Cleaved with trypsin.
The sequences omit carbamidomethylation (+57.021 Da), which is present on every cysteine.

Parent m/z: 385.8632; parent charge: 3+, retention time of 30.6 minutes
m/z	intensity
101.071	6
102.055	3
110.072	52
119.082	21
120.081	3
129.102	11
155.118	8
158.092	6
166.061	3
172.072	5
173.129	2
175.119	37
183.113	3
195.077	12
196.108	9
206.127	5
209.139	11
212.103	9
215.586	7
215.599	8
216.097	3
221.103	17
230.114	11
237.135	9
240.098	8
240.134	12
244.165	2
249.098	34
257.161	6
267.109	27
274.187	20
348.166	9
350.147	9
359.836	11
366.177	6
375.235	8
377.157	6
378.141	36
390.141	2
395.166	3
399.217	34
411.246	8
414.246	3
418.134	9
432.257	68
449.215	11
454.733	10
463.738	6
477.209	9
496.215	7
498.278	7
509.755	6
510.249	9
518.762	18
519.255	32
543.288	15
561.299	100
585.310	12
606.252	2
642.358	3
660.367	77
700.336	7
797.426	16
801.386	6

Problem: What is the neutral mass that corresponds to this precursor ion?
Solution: 1154.568 Da = 3 × (m/z − 1.00728).

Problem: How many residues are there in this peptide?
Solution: 10 residues long.

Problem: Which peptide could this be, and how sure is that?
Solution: TQEHVEGTVR [0.99]

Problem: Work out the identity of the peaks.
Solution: 101.07 Imm-Q, 102.06 Imm-E, 110.07 Imm-H, 158.09 y1-NH3, 175.12 y1, 209.14 int HV-CO, 212.10 b2-H2O, 230.11 b2, 237.14 int HV, 240.10 b4-NH3(2+), 249.10 int EH-H2O, 257.16 y2-NH3, 267.11 int EH, 274.19 y2, 348.17 int EHV-H2O, 366.18 int EHV, 375.24 y3, 377.16 int QEH-H2O, 395.17 int QEH, 399.22 y7(2+), 414.25 y4-H2O, 432.26 y4, 454.73 y8-H2O(2+), 463.74 y8(2+), 496.22 b4, 518.76 y9-H2O(2+), 519.26 y9-NH3(2+), 543.29 y5-H2O, 561.30 y5, 642.36 y6-H2O, 660.37 y6, 797.43 y7

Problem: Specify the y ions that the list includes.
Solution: y1, y2, y3, y4, y5, y6, y7 and y8.

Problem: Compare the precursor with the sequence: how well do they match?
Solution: Referenced to the computed m/z of 385.8633, the error is -0.2 ppm.

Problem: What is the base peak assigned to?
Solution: The ion y5 gives the peak at m/z 561.299; it corresponds to the last 5 residues (EGTVR), charge 1+.

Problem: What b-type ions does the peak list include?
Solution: b2 and b4.